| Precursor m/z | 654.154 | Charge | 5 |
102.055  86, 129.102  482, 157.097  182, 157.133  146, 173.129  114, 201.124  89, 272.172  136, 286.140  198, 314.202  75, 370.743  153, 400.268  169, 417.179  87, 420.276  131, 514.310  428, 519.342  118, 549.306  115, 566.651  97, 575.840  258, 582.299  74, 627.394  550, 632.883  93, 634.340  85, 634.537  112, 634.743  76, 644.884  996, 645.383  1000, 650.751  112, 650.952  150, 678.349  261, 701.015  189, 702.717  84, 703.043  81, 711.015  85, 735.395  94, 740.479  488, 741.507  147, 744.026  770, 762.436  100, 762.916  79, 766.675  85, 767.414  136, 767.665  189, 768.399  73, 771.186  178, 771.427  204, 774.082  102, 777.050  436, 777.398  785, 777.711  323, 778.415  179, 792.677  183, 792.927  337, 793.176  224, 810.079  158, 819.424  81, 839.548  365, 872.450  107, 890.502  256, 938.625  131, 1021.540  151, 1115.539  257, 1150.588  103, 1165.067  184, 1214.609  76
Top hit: VTEKDFVKVDGRHMTPMEEVVVLLNKPR [0.99]
Mods: none
Chemical formula: C144H240N40O42S2
Share of listed intensity explained: 44%
Backbone bonds with an ion: 15 of 27
Protein's organism: Akkermansia muciniphila
Measured neutral mass: 3265.734 Da
Assigned peaks: 102.06: imm E | 173.13: a2 | 201.12: b2 | 272.17: y2 | 314.20: y5^2 | 370.74: y6^2 | 400.27: y3 | 420.28: y7^2 | 514.31: y4 | 519.34: y9^2 | 627.39: y5 | 634.34: y27^5 | 634.54: y27^5 13C | 634.74: y27^5 13C2 | 650.75: precursor-NH3^5 | 650.95: precursor-NH3^5 13C | 701.02: b18^3 | 702.72: y18^3 | 740.48: y6 | 744.03: b19^3 | 762.44: y13^2 | 774.08: y20^3 | 777.05: b20^3 | 810.08: b21^3 | 819.42: b7 | 839.55: y7 | 872.45: b15^2 | 938.63: y8 | 1115.54: b19^2 | 1165.07: b20^2 | 1214.61: b21^2

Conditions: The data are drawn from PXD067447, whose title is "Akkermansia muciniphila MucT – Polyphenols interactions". Sampled organism(s): Akkermansia muciniphila ATCC BAA-835. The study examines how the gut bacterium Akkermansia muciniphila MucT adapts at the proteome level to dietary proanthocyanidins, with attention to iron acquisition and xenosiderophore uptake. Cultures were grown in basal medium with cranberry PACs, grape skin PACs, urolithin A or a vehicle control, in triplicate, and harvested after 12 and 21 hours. Experimental condition: strain: MucT (ATCC BAA-835); material: cells; medium: basal medium; treatment: vehicle control; time: 21 h. Protease used: trypsin. MS2 spectra: HCD, acquired on Orbitrap Exploris 480.